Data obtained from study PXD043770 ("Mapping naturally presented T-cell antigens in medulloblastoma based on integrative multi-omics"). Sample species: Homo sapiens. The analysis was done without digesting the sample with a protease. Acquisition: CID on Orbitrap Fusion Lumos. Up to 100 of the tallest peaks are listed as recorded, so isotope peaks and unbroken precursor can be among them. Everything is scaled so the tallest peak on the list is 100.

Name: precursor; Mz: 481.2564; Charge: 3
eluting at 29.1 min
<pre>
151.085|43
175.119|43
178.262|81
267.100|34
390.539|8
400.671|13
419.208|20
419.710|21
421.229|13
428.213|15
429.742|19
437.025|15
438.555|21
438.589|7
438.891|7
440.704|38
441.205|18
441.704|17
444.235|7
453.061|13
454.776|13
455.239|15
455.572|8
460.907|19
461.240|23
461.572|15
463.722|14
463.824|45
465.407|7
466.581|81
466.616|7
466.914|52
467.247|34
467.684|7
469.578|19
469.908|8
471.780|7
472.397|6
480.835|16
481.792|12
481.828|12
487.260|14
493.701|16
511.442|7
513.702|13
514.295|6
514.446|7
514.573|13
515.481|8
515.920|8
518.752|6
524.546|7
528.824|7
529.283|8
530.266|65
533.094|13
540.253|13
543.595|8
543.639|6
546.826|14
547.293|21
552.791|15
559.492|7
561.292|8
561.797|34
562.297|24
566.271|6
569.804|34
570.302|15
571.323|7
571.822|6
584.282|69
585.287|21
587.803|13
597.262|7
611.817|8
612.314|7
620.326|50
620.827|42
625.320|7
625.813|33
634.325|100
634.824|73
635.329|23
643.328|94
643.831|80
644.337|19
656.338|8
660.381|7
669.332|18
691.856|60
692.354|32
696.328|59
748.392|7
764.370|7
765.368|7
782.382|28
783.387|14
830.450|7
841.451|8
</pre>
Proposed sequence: RYYTPTISRER - 99%
PTMs: none; Precursor error: +0.0 ppm; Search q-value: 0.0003; From protein: Proteasome subunit beta type-2 (PSMB2, P49721); Neutral mass: 1440.747 Da
Explained peaks:
- y1, 175.12
- y7-17^2, 421.23
- y7^2, 429.74
- a3, 455.24
- y4-18, 529.28
- y4-17, 530.27
- y4, 547.29
- y9-18^2, 552.79
- b9-17^2, 561.29
- y9^2, 561.80
- y9^2+i, 562.30
- b4-18, 566.27
- b9^2, 569.80
- b9^2+i, 570.30
- b4, 584.28
- b4+i, 585.29
- b10-18^2, 625.32
- b10-17^2, 625.81
- b10^2, 634.33
- b10^2+i, 634.82
- b10^2+2i, 635.33
- y10^2, 643.33
- y10^2+i, 643.83
- y10^2+2i, 644.34
- y5, 660.38
- b6-18, 764.37
- b6-18+i, 765.37
- b6, 782.38
- b6+i, 783.39
- y7-17, 841.45